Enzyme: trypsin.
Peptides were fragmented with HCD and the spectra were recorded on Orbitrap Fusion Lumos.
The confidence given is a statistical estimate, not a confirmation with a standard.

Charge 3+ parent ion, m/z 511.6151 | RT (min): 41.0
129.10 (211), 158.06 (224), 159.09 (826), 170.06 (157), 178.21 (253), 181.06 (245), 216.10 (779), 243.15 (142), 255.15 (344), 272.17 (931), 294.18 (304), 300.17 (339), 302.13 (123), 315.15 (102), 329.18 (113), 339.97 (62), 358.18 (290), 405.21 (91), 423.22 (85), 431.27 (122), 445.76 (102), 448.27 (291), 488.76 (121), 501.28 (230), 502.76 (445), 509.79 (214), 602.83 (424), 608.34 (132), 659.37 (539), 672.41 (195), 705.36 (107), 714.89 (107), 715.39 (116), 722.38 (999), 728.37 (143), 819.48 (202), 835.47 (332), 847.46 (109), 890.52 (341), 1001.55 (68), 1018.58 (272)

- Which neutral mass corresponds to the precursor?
  M = (m/z − 1.00728) × 3 = 1531.823 Da.

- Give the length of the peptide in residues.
  Peptide length = 12 residues.

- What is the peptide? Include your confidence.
  1. SQLWQAFQIQRK (confidence 0.99)

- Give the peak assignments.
  y(1)-H2O = 129.10; W immonium = 159.09; b(2) = 216.10; internal LW-CO = 272.17; internal LW = 300.17; internal WQ = 315.15; b(3) = 329.18; y(3) = 431.27; y(7)++ = 445.76; y(8)-NH3++ = 501.28; y(8)++ = 509.79; y(9)++ = 602.83; y(10)++ = 659.37; y(5) = 672.41; y(11)-NH3++ = 714.89; y(11)-NH3++ isotope = 715.39; y(6) = 819.48; y(7) = 890.52; y(8)-NH3 = 1001.55; y(8) = 1018.58

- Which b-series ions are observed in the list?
  b2 and b3.

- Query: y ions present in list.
  y3, y5, y6, y7, y8, y9 and y10.